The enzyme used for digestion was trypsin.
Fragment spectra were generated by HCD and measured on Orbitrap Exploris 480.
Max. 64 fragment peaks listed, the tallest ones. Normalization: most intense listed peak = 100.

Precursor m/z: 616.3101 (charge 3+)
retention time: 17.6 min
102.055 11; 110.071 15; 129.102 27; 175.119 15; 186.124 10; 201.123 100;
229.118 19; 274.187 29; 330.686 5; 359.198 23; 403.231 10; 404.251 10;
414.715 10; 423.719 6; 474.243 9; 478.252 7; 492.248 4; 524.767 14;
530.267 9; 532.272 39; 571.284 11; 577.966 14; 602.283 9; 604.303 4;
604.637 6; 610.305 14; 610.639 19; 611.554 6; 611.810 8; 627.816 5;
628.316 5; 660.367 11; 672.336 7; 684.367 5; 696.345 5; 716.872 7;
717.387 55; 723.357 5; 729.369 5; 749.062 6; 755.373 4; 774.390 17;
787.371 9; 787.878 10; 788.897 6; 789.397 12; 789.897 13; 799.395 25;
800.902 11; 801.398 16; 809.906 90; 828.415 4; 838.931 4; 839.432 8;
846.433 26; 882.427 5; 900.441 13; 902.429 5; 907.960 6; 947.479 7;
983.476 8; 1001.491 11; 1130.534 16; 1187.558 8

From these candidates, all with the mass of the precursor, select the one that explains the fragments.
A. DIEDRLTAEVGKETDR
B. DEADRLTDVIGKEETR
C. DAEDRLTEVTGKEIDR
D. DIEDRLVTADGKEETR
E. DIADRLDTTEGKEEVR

The answer is E.

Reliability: firm, 99%
Fragment annotation:
201.123: a2
809.906: y14²⁺
717.387: y6
532.272: y4
274.187: y2
846.433: y7
799.395: b7
359.198: y6²⁺
610.639: precursor-NH3³⁺
229.118: b2
774.390: y13²⁺
801.398: y14-NH3²⁺
1130.534: b10
175.119: y1
577.966: y15³⁺
524.767: y9²⁺
610.305: precursor-H2O³⁺
900.441: b8
800.902: y14-H2O²⁺
571.284: b5
1001.491: b9
102.055: immonium E
660.367: y5
403.231: y3
186.124: int. GK
787.878: b14²⁺ iso1
414.715: y7-H2O²⁺
787.371: b14²⁺
474.243: y8²⁺
983.476: b9-H2O
1187.558: b11
716.872: y12²⁺
947.479: y8
423.719: y7²⁺
882.427: b8-H2O
330.686: y5²⁺
684.367: b6
828.415: y7-H2O
492.248: b9-H2O²⁺